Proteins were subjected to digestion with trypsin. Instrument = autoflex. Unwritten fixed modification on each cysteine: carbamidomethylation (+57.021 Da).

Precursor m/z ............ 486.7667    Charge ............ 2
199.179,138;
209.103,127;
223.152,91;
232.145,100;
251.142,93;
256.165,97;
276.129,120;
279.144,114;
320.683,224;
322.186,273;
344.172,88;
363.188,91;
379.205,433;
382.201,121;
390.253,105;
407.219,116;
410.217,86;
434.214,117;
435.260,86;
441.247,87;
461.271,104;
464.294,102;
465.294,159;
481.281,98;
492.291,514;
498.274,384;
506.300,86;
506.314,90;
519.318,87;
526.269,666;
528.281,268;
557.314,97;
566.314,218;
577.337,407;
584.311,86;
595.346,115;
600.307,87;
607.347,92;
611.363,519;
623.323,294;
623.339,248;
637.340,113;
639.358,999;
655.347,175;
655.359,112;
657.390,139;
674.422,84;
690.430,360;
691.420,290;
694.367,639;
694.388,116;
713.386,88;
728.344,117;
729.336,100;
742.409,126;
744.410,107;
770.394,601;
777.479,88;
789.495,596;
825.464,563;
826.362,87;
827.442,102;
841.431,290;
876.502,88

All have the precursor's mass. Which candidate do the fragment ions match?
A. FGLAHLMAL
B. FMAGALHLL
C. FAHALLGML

(A)

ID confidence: firm
Peak annotations:
639.358: b6
526.269: b5
770.394: b7
825.464: y8
611.363: a6
379.205: internal-GLAH
841.431: b8
322.186: internal-LAH
655.359: y6
584.311: y5